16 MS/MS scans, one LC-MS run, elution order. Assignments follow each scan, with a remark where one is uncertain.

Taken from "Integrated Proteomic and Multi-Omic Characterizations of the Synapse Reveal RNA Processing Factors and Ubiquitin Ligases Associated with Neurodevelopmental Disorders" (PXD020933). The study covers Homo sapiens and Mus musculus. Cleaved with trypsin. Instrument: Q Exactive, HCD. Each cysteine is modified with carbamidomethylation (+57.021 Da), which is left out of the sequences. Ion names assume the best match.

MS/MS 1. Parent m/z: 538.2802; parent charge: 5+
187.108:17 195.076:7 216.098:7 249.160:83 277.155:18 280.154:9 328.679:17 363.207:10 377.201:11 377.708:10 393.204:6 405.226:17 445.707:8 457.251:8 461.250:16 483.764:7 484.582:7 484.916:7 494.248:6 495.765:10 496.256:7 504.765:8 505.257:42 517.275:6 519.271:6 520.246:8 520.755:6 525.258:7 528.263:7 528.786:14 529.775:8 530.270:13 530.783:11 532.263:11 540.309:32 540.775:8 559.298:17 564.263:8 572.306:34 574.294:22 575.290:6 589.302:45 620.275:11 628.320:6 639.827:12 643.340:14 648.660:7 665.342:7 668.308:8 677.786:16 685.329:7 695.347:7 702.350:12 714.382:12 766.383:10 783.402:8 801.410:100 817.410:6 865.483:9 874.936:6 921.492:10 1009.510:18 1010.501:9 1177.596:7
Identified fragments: 1009.510 = y9 | 505.257 = y9 2+ | 540.775 = y10 2+ | 1177.596 = y11 | 589.302 = y11 2+ | 393.204 = y11 3+ | 639.827 = y12 2+ | 874.936 = y17 2+ | 187.108 = b2 | 766.383 = y7-NH3 | 496.256 = y9-H2O 2+ | 532.263 = y10-NH3 2+ | 695.347 = y13-NH3 2+ | 921.492 = b10-H2O | 461.250 = b10-H2O 2+ | 405.226 = int PVAH | 517.275 = int PGPPPA | 559.298 = int PVAHPG
Putative peptide: SVPVAHPGPPPASSQTPAPEHDKAANK
Conf.: strong, 90%
Precursor error: +6.8 ppm
Matched intensity: 29%
Order not fixed by the main ion series: S1-V2, P3-P10, P11-Q15, P19-K27

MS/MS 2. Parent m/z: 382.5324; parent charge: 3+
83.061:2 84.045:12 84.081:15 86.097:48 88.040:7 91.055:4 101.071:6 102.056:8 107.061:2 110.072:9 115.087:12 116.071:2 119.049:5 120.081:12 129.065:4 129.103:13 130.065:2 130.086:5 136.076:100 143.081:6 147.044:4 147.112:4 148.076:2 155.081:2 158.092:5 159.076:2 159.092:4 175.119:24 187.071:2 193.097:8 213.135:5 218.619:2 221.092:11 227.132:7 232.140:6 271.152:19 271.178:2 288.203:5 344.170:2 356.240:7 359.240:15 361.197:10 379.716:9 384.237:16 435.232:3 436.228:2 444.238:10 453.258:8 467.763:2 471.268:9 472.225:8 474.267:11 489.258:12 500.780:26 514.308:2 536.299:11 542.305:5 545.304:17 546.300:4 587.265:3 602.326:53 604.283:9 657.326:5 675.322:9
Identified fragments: 175.119 = y1 | 361.197 = y2 | 489.258 = y3 | 604.283 = y4 | 675.322 = y5 | 271.152 = b2 | 384.237 = b3 | 471.268 = b4 | 542.305 = b5 | 657.326 = b6 | 158.092 = y1-NH3 | 344.170 = y2-NH3 | 453.258 = b4-H2O | 227.132 = b4-H2O 2+ | 356.240 = a3 | 514.308 = a5 | 84.045 = imm Q-NH3 | 86.097 = imm L/I | 88.040 = imm D | 101.071 = imm Q | 159.092 = imm W
Putative peptide: RNLSADQWR
Conf.: very strong, 99%
Precursor error: +1.4 ppm
Matched intensity: 35%
Order not fixed by the main ion series: R1-N2

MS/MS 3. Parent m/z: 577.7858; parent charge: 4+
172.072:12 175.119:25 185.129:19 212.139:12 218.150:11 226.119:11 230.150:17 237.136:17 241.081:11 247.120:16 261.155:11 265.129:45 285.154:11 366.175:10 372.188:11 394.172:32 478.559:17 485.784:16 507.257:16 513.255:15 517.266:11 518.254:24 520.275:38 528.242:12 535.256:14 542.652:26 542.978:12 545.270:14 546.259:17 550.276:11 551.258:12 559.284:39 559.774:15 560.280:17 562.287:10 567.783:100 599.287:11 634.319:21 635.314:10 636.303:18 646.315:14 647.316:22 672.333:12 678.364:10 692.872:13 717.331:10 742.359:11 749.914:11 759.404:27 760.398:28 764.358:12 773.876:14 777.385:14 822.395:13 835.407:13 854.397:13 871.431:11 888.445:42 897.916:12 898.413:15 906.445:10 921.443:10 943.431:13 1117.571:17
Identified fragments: 535.256 = y4 | 634.319 = y5 | 943.431 = y8 | 854.397 = y15 2+ | 897.916 = y16 2+ | 230.150 = b2 | 513.255 = b15 3+ | 822.395 = y15-CH4SO 2+ | 212.139 = b2-H2O | 898.413 = y16 2+ 13C
Putative peptide: TKNGLSPLHM(+15.99)AAQGDHVECVK
Conf.: strong, 90%
Precursor error: +1.8 ppm
Matched intensity: 13%
Order not fixed by the main ion series: T1-K2, N3-L5, P7-Q13, G14-D15, E18-K21

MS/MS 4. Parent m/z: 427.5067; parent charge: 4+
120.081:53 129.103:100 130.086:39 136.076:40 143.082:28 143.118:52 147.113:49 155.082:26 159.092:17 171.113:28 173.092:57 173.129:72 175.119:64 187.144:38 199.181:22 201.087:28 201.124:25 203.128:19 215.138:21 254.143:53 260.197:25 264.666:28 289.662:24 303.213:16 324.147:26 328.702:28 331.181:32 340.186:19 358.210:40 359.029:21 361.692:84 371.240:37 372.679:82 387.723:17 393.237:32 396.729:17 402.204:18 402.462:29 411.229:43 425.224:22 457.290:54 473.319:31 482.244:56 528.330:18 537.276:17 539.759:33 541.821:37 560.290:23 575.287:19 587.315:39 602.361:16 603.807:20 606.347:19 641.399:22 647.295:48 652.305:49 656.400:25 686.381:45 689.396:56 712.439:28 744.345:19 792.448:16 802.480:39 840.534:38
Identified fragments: 175.119 = y1 | 303.213 = y2 | 473.319 = y4 | 602.361 = y5 | 689.396 = y6 | 802.480 = y7 | 393.237 = b3 | 254.143 = b4 2+ | 289.662 = b5 2+ | 340.186 = b6 2+ | 792.448 = b7 | 396.729 = b7 2+ | 120.081 = b2-NH3 2+ | 331.181 = b6-H2O 2+ | 387.723 = b7-H2O 2+
Putative peptide: RVHNATLILSEGLKR
Conf.: very strong, 99%
Precursor error: +1.5 ppm
Matched intensity: 22%
Order not fixed by the main ion series: R1-H3, G12-L13

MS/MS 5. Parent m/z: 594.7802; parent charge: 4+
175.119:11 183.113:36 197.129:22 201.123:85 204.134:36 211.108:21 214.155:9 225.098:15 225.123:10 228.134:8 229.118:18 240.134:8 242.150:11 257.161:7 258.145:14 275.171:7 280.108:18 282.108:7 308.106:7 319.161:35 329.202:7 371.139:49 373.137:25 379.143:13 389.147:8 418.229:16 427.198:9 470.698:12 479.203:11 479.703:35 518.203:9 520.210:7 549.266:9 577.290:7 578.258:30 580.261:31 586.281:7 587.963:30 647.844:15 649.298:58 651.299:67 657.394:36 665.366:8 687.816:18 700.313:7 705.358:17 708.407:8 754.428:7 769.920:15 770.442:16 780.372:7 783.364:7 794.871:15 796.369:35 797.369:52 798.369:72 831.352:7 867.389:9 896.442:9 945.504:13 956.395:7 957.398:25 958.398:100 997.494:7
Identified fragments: 708.407 = y5 | 225.098 = b2 | 258.145 = y2-H2O
Putative peptide: HSPTEDEESAKAEADAYIREK
Conf.: weak, 60%

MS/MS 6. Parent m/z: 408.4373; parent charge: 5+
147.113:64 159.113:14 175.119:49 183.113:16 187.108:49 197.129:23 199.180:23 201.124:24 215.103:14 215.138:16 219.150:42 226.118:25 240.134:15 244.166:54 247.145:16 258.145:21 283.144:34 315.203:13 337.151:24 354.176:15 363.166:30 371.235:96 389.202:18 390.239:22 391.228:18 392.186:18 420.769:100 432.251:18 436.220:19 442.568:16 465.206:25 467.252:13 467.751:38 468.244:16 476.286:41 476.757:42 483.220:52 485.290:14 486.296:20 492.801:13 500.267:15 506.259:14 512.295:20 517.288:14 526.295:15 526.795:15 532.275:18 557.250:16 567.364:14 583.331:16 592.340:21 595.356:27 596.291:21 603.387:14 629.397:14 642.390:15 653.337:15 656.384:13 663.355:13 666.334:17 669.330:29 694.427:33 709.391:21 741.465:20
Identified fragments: 147.113 = y1 | 486.296 = y4 | 642.390 = y5 | 741.465 = y6 | 371.235 = y6 2+ | 420.769 = y7 2+ | 485.290 = y8 2+ | 592.340 = y10 2+ | 656.384 = y11 2+ | 258.145 = y2-H2O | 476.286 = y8-H2O 2+ | 583.331 = y10-H2O 2+ | 354.176 = b3-H2O | 483.220 = b4-H2O | 709.391 = b6-H2O | 476.757 = b8-H2O 2+ | 526.295 = b9-H2O 2+ | 526.795 = b9-NH3 2+
Putative peptide: ENKELLKDVEVVRPLEK
Conf.: very strong, 99%
Precursor error: +1.5 ppm
Matched intensity: 37%
Order not fixed by the main ion series: E1-L6, D8-V9, P14-E16

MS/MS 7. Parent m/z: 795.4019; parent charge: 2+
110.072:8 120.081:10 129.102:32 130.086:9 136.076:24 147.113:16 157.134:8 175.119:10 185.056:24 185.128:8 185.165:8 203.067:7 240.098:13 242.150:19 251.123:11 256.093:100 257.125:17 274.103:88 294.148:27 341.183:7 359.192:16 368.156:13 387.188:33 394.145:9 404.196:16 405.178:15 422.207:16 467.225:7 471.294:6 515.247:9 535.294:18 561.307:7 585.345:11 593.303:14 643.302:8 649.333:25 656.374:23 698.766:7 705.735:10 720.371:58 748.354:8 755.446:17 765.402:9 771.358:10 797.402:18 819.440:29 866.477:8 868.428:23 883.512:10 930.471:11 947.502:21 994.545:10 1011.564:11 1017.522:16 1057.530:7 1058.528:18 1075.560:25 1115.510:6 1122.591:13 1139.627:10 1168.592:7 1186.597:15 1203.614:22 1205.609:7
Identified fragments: 147.113 = y1 | 294.148 = y2 | 422.207 = y3 | 535.294 = y4 | 649.333 = y5 | 720.371 = y6 | 819.440 = y7 | 947.502 = y8 | 1075.560 = y9 | 1203.614 = y10 | 203.067 = b2 | 274.103 = b3 | 387.188 = b4 | 515.247 = b5 | 643.302 = b6 | 771.358 = b7 | 1168.592 = b11 | 129.102 = y1-H2O | 130.086 = y1-NH3 | 404.196 = y3-H2O | 405.178 = y3-NH3 | 471.294 = y4-CH4SO | 656.374 = y6-CH4SO | 755.446 = y7-CH4SO | 930.471 = y8-NH3 | 1011.564 = y9-CH4SO | 1058.528 = y9-NH3 | 1186.597 = y10-NH3 | 185.056 = b2-H2O | 256.093 = b3-H2O | 359.192 = a4 | 157.134 = int AI-CO | 185.128 = int AI | 242.150 = int IQ | 257.125 = int QQ
Putative peptide: DSAIQQQVANLQM(+15.99)K
Conf.: very strong, 99%
Precursor error: +0.8 ppm
Matched intensity: 72%
Order not fixed by the main ion series: D1-S2

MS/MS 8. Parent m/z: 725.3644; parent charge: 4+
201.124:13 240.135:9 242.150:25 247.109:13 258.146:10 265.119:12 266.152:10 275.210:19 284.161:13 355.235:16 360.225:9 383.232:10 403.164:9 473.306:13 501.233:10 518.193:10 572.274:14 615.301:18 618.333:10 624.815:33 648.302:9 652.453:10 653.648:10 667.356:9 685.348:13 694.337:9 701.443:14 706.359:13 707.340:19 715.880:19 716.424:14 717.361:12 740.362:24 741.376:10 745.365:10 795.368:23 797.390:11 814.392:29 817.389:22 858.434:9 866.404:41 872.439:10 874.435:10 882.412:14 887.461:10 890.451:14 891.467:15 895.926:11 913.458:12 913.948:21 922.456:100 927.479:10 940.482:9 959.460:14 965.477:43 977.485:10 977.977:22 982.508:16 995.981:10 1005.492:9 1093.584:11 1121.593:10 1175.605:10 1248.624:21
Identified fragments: 275.210 = y2 | 890.451 = y7 | 1005.492 = y8 | 1175.605 = y10 | 817.389 = y14 2+ | 922.456 = y16 2+ | 615.301 = y16 3+ | 501.233 = b5 | 572.274 = b6 | 685.348 = b7 | 814.392 = b8 | 927.479 = b9 | 872.439 = y7-H2O | 913.458 = y16-H2O 2+ | 913.948 = y16-NH3 2+ | 977.485 = y17-H2O 2+ | 977.977 = y17-NH3 2+ | 1248.624 = b12-NH3
Putative peptide: TQDGVALEIQPLNSQEGIDNEEKDKK
Conf.: strong, 90%
Precursor error: +1.1 ppm
Matched intensity: 36%
Order not fixed by the main ion series: T1-V5, P11-L12, N13-E16, G17-I18, N20-D24

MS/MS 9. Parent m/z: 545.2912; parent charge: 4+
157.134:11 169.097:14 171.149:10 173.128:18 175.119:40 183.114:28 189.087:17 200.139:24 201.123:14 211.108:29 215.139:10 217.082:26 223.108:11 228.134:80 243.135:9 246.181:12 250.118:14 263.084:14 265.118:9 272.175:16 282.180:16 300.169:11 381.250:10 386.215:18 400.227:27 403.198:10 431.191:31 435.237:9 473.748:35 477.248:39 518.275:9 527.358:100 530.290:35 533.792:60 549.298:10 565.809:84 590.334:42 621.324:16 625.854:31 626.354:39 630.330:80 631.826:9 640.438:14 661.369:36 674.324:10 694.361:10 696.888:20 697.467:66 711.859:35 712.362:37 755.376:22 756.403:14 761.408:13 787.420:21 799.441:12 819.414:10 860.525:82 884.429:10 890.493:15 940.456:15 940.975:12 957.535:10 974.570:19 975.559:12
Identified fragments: 175.119 = y1 | 473.748 = y8 2+ | 530.290 = y9 2+ | 565.809 = y10 2+ | 630.330 = y11 2+ | 711.859 = y12 2+ | 755.376 = y13 2+ | 819.414 = y14 2+ | 621.324 = y11-H2O 2+ | 282.180 = b3-NH3 | 712.362 = y12 2+ 13C
Putative peptide: VAKLEQSYEALCELAAARR
Conf.: very strong, 99%
Precursor error: +4.3 ppm
Matched intensity: 25%
Order not fixed by the main ion series: V1-E5, C12-R18

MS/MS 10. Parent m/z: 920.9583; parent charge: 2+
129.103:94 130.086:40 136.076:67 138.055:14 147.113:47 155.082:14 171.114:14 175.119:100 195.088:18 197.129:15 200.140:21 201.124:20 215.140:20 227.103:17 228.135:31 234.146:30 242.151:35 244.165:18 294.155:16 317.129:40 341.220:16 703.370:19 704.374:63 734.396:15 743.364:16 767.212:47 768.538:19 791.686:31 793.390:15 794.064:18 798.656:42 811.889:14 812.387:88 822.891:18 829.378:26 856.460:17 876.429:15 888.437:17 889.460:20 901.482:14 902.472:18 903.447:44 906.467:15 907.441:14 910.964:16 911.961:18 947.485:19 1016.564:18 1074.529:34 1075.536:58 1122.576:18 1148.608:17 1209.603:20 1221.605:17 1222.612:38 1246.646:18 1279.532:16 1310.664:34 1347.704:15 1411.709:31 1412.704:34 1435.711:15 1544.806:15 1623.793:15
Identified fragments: 175.119 = y1 | 734.396 = y6 | 1122.576 = y10 | 1209.603 = y11 | 1310.664 = y12 | 1411.709 = y13 | 317.129 = b3 | 1347.704 = y13-CH4SO | 911.961 = parent-H2O 2+ | 1412.704 = y13 13C
Putative peptide: MGQLTTSGAM(+15.99)LANVFQR
Conf.: strong, 90%
Precursor error: +2.7 ppm
Matched intensity: 18%
Order not fixed by the main ion series: M1-Q3, G8-L11, A12-Q16

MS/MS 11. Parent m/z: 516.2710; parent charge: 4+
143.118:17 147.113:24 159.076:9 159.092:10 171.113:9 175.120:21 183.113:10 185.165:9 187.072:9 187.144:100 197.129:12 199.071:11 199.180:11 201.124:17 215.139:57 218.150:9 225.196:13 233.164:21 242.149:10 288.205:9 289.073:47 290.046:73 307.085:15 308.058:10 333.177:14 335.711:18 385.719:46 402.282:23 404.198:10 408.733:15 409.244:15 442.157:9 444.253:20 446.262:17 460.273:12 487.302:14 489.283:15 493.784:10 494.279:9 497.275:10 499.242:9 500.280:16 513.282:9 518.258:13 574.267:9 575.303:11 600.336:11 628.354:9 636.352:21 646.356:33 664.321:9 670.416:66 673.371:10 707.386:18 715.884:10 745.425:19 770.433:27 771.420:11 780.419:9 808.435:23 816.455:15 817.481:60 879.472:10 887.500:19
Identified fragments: 147.113 = y1 | 333.177 = y3 | 446.262 = y4 | 575.303 = y5 | 513.282 = y9 2+ | 715.884 = y12 2+ | 404.198 = b3
Putative peptide: M(+15.99)KQVEELYHSLLELGEK
Conf.: strong, 90%
Precursor error: +4.7 ppm
Matched intensity: 8%
Order not fixed by the main ion series: M1-Q3, V4-E5, E6-Y8, H9-L12, G15-E16

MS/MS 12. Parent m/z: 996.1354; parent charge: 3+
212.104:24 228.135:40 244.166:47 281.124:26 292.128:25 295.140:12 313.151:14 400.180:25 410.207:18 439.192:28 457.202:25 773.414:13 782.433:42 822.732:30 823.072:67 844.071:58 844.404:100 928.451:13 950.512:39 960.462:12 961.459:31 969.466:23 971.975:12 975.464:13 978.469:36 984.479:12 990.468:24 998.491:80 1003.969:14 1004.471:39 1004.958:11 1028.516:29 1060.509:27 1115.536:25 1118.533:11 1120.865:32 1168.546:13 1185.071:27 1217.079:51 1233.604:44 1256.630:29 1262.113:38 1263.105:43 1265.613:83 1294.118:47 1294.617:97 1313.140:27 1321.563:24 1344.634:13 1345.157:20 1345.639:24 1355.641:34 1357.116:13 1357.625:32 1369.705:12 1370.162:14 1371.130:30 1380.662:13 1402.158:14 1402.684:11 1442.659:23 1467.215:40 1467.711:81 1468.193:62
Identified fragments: 960.462 = y16 2+ | 1003.969 = y17 2+ | 1060.509 = y18 2+ | 1168.546 = y20 2+ | 1217.079 = y21 2+ | 1265.613 = y22 2+ | 1294.118 = y23 2+ | 1344.634 = y24 2+ | 400.180 = b4 | 457.202 = b5 | 928.451 = y16-CH4SO 2+ | 971.975 = y17-CH4SO 2+ | 1028.516 = y18-CH4SO 2+ | 1185.071 = y21-CH4SO 2+ | 1233.604 = y22-CH4SO 2+ | 1262.113 = y23-CH4SO 2+ | 281.124 = b3-H2O | 439.192 = b5-H2O | 990.468 = parent-NH3 3+ | 1294.617 = y23 2+ 13C
Putative peptide: SPNTGPPTDISGTPEGYYM(+15.99)FIETSRPR
Conf.: strong, 90%
Precursor error: +1.0 ppm
Matched intensity: 32%
Order not fixed by the main ion series: S1-N3, T8-D9, G12-R27

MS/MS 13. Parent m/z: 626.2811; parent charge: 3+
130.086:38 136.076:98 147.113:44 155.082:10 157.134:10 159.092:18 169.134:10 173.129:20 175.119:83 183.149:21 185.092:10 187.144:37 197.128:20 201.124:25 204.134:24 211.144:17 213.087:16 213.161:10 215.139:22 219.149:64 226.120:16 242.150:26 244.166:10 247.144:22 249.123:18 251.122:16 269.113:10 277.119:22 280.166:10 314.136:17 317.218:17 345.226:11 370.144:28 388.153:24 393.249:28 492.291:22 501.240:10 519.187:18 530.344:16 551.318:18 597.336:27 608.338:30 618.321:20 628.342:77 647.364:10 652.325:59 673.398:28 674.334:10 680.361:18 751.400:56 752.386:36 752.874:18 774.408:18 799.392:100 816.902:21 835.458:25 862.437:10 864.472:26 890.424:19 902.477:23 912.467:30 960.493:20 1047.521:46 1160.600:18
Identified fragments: 175.119 = y1 | 345.226 = y3 | 492.291 = y4 | 652.325 = y5 | 799.392 = y6 | 912.467 = y7 | 519.187 = b5 | 213.087 = b2-CH4SO
Putative peptide: M(+15.99)EGNAEESTLFCFAVR
Conf.: strong, 90%
Precursor error: +4.4 ppm
Matched intensity: 20%
Order not fixed by the main ion series: M1-A5, E6-T9, A14-V15

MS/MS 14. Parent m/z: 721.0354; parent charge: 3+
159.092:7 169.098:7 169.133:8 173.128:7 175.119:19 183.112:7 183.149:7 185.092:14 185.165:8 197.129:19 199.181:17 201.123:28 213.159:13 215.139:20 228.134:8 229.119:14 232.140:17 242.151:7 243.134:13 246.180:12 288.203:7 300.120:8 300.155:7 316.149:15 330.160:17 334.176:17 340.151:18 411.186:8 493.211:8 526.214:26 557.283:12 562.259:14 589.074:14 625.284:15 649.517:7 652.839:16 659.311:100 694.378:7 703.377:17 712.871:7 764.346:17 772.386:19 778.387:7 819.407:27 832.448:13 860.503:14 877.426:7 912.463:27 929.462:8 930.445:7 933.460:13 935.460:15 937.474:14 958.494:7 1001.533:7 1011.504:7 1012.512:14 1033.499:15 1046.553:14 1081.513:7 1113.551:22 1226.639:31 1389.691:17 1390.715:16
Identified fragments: 175.119 = y1 | 232.140 = y2 | 562.259 = y5 | 659.311 = y6 | 330.160 = y6 2+ | 772.386 = y7 | 935.460 = y8 | 316.149 = b3 | 1113.551 = b10 | 557.283 = b10 2+ | 1226.639 = b11 | 1389.691 = b12 | 300.155 = int DLA
Putative peptide: SDLENVRDLALYLPSQDGR
Conf.: strong, 90%
Precursor error: +1.5 ppm
Matched intensity: 32%
Order not fixed by the main ion series: S1-L3, E4-A10, S15-D17

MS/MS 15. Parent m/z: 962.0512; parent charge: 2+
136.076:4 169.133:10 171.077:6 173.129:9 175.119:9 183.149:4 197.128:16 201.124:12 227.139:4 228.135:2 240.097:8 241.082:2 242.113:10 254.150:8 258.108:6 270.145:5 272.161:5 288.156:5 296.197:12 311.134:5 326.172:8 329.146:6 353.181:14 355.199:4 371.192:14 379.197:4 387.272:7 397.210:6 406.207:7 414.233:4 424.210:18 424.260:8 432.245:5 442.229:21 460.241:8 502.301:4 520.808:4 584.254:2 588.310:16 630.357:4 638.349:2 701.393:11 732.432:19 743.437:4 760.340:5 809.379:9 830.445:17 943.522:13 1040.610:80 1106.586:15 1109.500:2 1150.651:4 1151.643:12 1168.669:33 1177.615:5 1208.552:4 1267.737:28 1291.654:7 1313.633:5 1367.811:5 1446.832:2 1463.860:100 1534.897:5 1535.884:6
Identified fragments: 175.119 = y1 | 387.272 = y3 | 502.301 = y4 | 630.357 = y5 | 743.437 = y6 | 1040.610 = y9 | 520.808 = y9 2+ | 1168.669 = y10 | 1267.737 = y11 | 1463.860 = y13 | 732.432 = y13 2+ | 1534.897 = y14 | 201.124 = b2 | 288.156 = b3 | 460.241 = b5 | 1150.651 = y10-H2O | 1151.643 = y10-NH3 | 1446.832 = y13-NH3 | 270.145 = b3-H2O | 371.192 = b4-H2O | 442.229 = b5-H2O | 638.349 = b7-H2O | 173.129 = a2 | 432.245 = a5 | 169.133 = int PV-CO | 197.128 = int PV | 228.135 = int VQ | 296.197 = int PVV
Putative peptide: SLSTAPVVQPLSIQDLVR
Conf.: very strong, 99%
Precursor error: +2.2 ppm
Matched intensity: 62%
Order not fixed by the main ion series: S1-L2, P6-V7, P10-S12, L16-V17
Another precursor seems to contribute: EQPLDEEM(+15.99)KEAFQNAYLELGGLGER, 3+, precursor 961.45. Ions: 258.108 = b2 | 588.310 = y6 | 701.393 = y7 | 943.522 = y9 | 1106.586 = y10 | 1177.615 = y11

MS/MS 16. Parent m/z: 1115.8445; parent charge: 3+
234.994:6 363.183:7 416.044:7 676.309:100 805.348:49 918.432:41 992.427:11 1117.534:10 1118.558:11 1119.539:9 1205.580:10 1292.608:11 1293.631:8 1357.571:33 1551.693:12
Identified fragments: 363.183 = y3 | 676.309 = y6 | 805.348 = y7 | 918.432 = y8 | 1118.558 = y10 | 1205.580 = y11 | 1292.608 = y12 | 1357.571 = b11
Putative peptide: KTQQFFDEM(+15.99)ADPDLLEESSSLLEPSEMGR
Conf.: strong, 90%
Precursor error: +1.6 ppm
Matched intensity: 81%
Order not fixed by the main ion series: K1-D11, P12-E17, S20-L21, P24-E26, M27-R29